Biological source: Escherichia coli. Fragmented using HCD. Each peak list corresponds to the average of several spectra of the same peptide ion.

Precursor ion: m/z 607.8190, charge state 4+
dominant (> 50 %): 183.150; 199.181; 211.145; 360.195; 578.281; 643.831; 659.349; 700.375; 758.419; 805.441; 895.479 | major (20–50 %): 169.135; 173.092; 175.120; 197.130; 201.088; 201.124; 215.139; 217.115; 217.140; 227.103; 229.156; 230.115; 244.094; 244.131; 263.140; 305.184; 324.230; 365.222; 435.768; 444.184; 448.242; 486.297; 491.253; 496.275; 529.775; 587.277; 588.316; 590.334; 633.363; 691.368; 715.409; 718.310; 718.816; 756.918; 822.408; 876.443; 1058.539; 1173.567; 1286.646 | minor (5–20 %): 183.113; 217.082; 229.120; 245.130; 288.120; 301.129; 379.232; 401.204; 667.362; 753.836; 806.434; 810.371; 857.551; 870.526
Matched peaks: y1 at 175.120 | y3 at 360.195 | y7 at 758.419 | y8 at 895.479 | y8++ at 448.242 | y9 at 1058.539 | y9++ at 529.775 | y10 at 1173.567 | y10++ at 587.277 | y11 at 1286.646 | y11++ at 643.831 | y12++ at 700.375 | y13++ at 756.918 | y14++ at 805.441 | b5 at 588.316 | y10-H2O++ at 578.281 | y12-H2O++ at 691.368 | b15-H2O++ at 876.443 | a2 at 199.181 | LS-H2O internal at 183.113 | PL-CO internal at 183.150 | LS internal at 201.124 | PL internal at 211.145 | LD internal at 229.120 | YH internal at 301.129 | PLI internal at 324.230 | PLILDY internal at 715.409
Putative peptide: LLLSE(+31.99)AC(+57.02)PLILDYHVALDNAR - very strong
PTMs: dioxidation on E5 and carbamidomethylation on C7 | Bond coverage: 11 of 20 | Organism: Escherichia coli